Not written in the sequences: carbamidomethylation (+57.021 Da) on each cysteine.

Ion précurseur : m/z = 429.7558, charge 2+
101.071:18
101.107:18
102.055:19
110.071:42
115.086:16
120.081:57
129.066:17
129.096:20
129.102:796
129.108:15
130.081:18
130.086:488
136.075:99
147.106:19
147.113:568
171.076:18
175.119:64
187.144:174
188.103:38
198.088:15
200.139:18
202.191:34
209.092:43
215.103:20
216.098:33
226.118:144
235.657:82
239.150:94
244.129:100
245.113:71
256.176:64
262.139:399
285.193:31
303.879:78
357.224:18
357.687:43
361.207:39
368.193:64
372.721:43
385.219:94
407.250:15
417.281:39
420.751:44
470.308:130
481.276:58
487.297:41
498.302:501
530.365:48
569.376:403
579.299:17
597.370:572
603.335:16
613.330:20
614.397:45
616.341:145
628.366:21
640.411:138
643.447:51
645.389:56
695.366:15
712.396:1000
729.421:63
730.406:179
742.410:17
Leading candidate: VRELVDK - 99%
Modified residues: none | Precursor mass error: -0.0 ppm | Explained intensity: 73% | Source protein: Clathrin interactor 1 (CLINT1, Q14677) | Protein positions: 7-13 | Organism: Homo sapiens | Residues whose order the peaks leave open: V1-R2
Peak annotations:
- b6, 712.396
- y1-H2O, 129.102
- b5, 597.370
- y1, 147.113
- b4, 498.302
- y1-NH3, 130.086
- a5, 569.376
- y2, 262.139
- a4, 470.308
- y2-H2O, 244.129
- b3, 385.219
- b2-NH3, 239.150
- y2-NH3, 245.113
- b3-NH3, 368.193
- b2, 256.176
- b4-NH3, 481.276
- prec-H2O^2, 420.751
- y3, 361.207
- int VD, 215.103
- immonium E, 102.055
- immonium K, 101.107
- a3, 357.224
- y6-NH3, 742.410
- y5, 603.335
- b6-NH3, 695.366

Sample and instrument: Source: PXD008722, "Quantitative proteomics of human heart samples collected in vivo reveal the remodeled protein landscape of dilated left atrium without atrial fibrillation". Origin (species): Homo sapiens. Conditions of this sample: material: right atrium biopsy; clinical group: mitral valve regurgitation; fraction: 8. Digestion enzyme: trypsin. Tandem mass spectra were obtained on Q Exactive by means of HCD fragmentation.